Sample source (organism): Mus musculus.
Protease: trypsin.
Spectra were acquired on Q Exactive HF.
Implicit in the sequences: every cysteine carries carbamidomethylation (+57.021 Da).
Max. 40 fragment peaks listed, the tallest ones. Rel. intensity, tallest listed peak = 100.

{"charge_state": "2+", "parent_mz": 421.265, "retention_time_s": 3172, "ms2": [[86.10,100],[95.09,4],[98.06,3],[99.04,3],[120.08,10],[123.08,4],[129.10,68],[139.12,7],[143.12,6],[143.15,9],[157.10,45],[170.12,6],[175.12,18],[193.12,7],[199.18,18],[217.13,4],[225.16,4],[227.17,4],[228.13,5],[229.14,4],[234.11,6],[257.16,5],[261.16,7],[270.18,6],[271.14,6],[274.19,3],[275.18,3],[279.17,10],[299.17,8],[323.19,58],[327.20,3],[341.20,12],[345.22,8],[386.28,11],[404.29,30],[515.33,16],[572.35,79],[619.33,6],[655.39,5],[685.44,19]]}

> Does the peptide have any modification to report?
Yes: carbamylation on the N-terminus.

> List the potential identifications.
(+43.01)-LLGGLAVR
Certainty: 90%

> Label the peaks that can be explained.
m/z 86.10: L/I immonium
m/z 129.10: a1
m/z 157.10: b1
m/z 175.12: y1
m/z 228.13: int LGG
m/z 257.16: y2-NH3
m/z 270.18: b2
m/z 274.19: y2
m/z 299.17: int GGLA
m/z 327.20: b3
m/z 345.22: y3
m/z 515.33: y5
m/z 572.35: y6
m/z 685.44: y7

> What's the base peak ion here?
The peak at m/z 86.10 is assigned to L/I immonium, which represents the immonium ion of leucine or isoleucine.

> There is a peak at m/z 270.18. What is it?
At m/z 270.18: b2, corresponding to the first 2 residues (LL), charge 1+.

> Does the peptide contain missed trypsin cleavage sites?
No, none.

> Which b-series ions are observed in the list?
b1, b2 and b3.